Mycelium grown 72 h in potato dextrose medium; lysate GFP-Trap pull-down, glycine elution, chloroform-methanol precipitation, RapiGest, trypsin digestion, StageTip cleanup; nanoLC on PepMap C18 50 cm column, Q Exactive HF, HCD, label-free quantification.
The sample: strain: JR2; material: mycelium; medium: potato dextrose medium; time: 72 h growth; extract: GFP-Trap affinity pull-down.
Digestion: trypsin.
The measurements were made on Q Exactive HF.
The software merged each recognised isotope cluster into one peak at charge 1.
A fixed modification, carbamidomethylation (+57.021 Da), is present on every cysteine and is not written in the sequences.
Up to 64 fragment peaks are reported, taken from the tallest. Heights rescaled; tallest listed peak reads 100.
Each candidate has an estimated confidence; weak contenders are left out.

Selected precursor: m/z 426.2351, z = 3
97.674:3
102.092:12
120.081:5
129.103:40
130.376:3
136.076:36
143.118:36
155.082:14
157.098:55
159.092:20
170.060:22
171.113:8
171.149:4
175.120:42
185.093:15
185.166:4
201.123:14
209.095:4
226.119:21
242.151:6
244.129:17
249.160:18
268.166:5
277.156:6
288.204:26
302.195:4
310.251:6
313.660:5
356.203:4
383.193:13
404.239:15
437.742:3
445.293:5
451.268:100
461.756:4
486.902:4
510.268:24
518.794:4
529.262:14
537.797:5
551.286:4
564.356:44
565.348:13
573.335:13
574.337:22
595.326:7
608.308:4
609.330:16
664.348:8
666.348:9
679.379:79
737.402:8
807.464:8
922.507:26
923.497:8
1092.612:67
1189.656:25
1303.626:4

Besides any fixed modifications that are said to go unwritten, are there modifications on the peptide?
No.

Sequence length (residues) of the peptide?
Its length is 11 residues.

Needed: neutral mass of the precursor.
(m/z − 1.00728) × 3 = 1275.683 Da.

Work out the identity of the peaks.
mz,ion
451.268,y3
679.379,y5
1092.612,y9
157.098,a2
564.356,y4
175.120,y1
136.076,imm. Y
143.118,internal-GL-CO
922.507,y7
288.204,y2
1189.656,y10
249.160,internal-IY-CO
244.129,internal-DK
404.239,y6²⁺
185.093,b2
155.082,internal-PG
383.193,internal-PGLD
807.464,y6
171.113,internal-GL
595.326,y10²⁺
277.156,internal-IY
268.166,internal-PGL
537.797,y9-H2O²⁺
461.756,y7²⁺

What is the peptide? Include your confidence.
SPGLDKDIYLR
Match probability: 99%

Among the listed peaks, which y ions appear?
y1, y2, y3, y4, y5, y6, y7, y9 and y10.

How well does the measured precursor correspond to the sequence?
The computed m/z is 426.2347; the error is therefore +0.9 ppm.

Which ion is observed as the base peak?
Peak at m/z 451.268, assigned y3: the last 3 residues (YLR), charge 1+.

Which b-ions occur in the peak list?
b2.